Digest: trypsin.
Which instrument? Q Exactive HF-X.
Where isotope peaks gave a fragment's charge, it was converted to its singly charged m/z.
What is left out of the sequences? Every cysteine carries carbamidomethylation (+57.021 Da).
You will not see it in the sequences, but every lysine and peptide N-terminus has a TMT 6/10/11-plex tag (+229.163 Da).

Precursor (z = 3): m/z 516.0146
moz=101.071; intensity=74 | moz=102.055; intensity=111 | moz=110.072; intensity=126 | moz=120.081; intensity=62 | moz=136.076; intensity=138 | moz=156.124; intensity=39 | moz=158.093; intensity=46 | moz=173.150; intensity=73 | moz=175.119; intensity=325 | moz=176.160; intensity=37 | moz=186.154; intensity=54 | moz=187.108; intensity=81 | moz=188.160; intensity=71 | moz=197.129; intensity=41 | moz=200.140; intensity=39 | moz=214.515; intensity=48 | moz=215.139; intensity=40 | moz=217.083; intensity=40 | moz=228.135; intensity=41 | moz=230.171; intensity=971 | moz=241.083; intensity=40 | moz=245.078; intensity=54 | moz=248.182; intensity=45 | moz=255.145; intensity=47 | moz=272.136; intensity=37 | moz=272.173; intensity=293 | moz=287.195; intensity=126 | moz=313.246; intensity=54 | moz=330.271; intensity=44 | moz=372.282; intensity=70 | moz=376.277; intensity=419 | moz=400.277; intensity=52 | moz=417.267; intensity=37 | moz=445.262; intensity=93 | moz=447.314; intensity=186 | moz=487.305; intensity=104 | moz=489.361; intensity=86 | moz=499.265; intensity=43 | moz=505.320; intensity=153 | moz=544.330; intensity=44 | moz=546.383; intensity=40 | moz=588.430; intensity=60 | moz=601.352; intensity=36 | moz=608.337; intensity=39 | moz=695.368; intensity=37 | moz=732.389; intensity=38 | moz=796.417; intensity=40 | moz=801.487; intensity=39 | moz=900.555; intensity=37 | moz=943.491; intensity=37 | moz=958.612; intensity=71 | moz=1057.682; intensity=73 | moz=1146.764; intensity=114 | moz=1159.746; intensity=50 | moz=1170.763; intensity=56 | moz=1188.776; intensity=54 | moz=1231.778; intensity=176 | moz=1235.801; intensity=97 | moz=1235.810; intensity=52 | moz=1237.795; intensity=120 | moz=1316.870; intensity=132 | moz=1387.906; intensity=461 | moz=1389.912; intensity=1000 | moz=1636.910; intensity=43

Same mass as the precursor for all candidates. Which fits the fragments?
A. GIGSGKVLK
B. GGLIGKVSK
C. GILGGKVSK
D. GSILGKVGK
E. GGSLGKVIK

Candidate A: GIGSGKVLK.

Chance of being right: 0.99
Interpreted peaks: 230.171 cleaved tag; 376.277 y1; 287.195 b1; 1146.764 y7; 489.361 y2; 1057.682 b7; 958.612 b6; 372.282 a2; 588.430 y3; 1170.763 b8; 400.277 b2; 544.330 b4; 601.352 b5